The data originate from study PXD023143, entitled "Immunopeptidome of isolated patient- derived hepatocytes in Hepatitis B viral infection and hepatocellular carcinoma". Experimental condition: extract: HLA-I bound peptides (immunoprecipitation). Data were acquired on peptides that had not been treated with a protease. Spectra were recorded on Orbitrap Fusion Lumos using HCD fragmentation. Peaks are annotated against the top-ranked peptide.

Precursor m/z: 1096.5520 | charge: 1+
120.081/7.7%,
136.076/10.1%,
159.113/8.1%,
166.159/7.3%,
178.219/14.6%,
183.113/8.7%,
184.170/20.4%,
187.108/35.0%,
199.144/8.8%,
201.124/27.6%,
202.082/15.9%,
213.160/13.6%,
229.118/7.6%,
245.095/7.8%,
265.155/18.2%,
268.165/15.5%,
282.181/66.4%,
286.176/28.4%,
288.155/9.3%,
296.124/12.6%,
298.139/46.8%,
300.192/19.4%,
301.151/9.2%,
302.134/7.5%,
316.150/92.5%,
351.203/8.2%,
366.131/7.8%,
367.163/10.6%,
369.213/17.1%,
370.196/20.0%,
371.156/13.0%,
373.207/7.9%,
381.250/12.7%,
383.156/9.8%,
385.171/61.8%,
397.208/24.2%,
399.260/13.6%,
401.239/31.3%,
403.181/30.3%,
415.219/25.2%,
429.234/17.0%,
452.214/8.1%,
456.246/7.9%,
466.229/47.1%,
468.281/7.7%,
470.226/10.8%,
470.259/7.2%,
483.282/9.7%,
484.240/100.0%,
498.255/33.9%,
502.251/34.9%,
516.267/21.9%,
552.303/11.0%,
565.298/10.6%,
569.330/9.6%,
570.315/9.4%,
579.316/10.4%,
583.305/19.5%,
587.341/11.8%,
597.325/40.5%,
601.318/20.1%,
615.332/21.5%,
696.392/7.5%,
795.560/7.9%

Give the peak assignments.
296.124 (y_2+ +NY); 383.156 (y_3+ +S); 201.124 (b_2+ +LS); 316.150 (b_3+ +D); 429.234 (b_4+ +I); 516.267 (b_5+ +S); 615.332 (b_6+ +V); 498.255 (b_5-H2O+); 597.325 (b_6-H2O+); 696.392 (b_7-H2O+); 288.155 (a_3+); 401.239 (a_4+); 587.341 (a_6+); 268.165 (internal-SVV-H2O); 282.181 (internal-ISV-H2O); 286.176 (internal-SVV); 300.192 (internal-ISV); 301.151 (internal-VSN); 373.207 (internal-SVVS); 399.260 (internal-ISVV); 403.181 (internal-SDIS); 415.219 (internal-DISV); 136.076 (Imm-Y)

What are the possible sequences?
LSDISVVSNY - 99%

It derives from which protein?
Interferon-induced protein 44 (IFI44, Q8TCB0), residues 383 to 392.